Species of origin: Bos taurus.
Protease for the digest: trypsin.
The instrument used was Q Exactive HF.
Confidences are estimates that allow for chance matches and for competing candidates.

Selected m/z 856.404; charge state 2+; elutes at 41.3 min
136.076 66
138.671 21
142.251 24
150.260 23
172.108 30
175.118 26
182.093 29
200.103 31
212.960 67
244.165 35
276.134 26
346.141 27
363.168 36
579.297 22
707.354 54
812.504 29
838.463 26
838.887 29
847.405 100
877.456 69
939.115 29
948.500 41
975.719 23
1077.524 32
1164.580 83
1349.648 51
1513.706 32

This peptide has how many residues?
Number of residues: 16.

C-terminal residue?
The residue is arginine (R).

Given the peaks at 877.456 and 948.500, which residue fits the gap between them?
Taking the difference yields 71.044, in agreement with alanine (A), residue mass 71.037.

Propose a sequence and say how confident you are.
QAYGQSEAGISC(pam)GTLR 0.99

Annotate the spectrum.
y1 (175.118); y6 (707.354); y8 (877.456); y9 (948.500); y10 (1077.524); y11 (1164.580); y13 (1349.648); b2 (200.103); b3 (363.168); b2-H2O (182.093); b3-NH3 (346.141); a2 (172.108); parent-H2O(2+) (847.405); imm(Y) (136.076)

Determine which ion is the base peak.
Peak m/z 847.405 -> parent-H2O(2+): the whole peptide after loss of water.

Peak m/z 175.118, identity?
m/z 175.118 corresponds to y1, i.e. the last residue (R), charge 1+.

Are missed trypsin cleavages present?
No missed cleavages.

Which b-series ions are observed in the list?
b2 and b3.